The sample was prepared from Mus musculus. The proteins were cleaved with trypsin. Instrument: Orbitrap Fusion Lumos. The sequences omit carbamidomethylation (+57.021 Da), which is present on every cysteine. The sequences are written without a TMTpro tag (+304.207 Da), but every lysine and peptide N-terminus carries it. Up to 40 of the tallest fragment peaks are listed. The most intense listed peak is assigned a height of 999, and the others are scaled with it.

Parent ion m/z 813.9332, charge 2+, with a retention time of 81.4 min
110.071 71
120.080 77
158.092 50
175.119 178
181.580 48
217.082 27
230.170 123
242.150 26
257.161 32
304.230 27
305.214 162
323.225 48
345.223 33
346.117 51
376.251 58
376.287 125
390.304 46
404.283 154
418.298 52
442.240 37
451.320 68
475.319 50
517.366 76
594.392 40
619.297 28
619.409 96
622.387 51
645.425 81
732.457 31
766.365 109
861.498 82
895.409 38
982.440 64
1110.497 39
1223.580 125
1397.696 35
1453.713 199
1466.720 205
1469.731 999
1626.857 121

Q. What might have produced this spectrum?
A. VLQSEFCNAVR, probability 0.99

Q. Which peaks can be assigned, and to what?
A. y1 175.12, intact tag 305.21, b1 404.28, a1 376.29, y10 1223.58, p 1626.86, y6 766.37, b5 861.50, b3 645.43, immonium F 120.08, b2 517.37, y8 982.44, CNA internal 346.12, y1-NH3 158.09, y9 1110.50, y7 895.41, y4-NH3 442.24, y3 345.22, y2-NH3 257.16, b4 732.46, y5 619.30

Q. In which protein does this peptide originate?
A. Protein lin-7 homolog C (Lin7c, O88952), residues 41 to 51.